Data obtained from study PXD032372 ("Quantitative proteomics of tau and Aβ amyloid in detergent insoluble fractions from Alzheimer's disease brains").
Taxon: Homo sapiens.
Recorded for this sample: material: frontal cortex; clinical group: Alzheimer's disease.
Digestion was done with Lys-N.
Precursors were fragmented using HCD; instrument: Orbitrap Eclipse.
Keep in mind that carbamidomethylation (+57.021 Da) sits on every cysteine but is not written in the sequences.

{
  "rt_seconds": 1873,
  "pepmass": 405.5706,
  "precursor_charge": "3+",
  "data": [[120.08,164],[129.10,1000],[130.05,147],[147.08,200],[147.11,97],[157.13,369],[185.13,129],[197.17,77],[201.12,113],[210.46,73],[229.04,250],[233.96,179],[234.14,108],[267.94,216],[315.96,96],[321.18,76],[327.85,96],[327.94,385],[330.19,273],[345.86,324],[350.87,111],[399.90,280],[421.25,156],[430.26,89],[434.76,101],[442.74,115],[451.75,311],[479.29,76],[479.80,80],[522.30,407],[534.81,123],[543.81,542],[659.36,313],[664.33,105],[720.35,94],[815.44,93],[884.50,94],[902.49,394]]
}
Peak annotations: y3 (421.25); y4 (522.30); y5 (659.36); y5^2 (330.19); y7 (815.44); y8 (902.49); y8^2 (451.75); y10^2 (543.81); y5-H2O^2 (321.18); y8-H2O^2 (442.74); p-NH3^3 (399.90); immonium F (120.08)
Sequence: KAISGVHTVRF
Chance of being right: 99%
Other candidates: n/a
Modified residues: none
Formula: C55H91N17O14
Matched intensity: 40%
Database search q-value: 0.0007
Neutral mass: 1213.690 Da
Order not shown by the fragments: A2-I3, G5-V6, V9-F11